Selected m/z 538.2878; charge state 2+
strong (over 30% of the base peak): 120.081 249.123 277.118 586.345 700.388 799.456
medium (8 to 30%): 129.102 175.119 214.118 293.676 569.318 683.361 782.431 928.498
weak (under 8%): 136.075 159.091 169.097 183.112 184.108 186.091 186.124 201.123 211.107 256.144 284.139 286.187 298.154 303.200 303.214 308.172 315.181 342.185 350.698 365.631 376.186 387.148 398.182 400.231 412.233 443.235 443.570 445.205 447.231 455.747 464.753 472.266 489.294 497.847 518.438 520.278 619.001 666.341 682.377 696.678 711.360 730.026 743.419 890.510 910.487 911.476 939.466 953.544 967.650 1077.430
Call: FEVNPWKR
Confidence: 0.99
Also possible: nothing close
Elemental formula: C51H74N14O12
Error: -0.0 ppm
Backbone bonds with an ion: 7 of 7
Taxon: Homo sapiens
Precursor neutral mass: 1074.561 Da
Residues the ladder does not order: none
Fragment matches: immonium F at 120.08; immonium W at 159.09; y1 at 175.12; VN-CO internal at 186.12; VN internal at 214.12; a2 at 249.12; PW-CO internal at 256.14; b2 at 277.12; PW internal at 284.14; y2-NH3 at 286.19; y4²⁺ at 293.68; y2 at 303.21; WK internal at 315.18; y5-NH3²⁺ at 342.19; y5²⁺ at 350.70; b3 at 376.19; NPW internal at 398.18; y6²⁺ at 400.23; PWK internal at 412.23; y7-H2O²⁺ at 455.75; y7²⁺ at 464.75; y3-NH3 at 472.27; y3 at 489.29; y4-NH3 at 569.32; y4 at 586.35; y5-NH3 at 683.36; y5 at 700.39; y6-NH3 at 782.43; y6 at 799.46; y7-H2O at 910.49; y7-NH3 at 911.48; y7 at 928.50

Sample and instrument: The origin of the sample is Homo sapiens. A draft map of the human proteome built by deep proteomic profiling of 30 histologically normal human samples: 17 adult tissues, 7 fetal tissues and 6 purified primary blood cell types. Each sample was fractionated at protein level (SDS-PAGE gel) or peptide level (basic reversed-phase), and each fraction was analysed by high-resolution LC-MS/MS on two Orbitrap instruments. Experimental condition: clinical group: histologically normal; time: fetal; material: testis; extract: basic reversed-phase peptide fractionation; method: basic reversed-phase fractionation, LTQ Orbitrap Elite; fraction: 01. Dissociation method: HCD.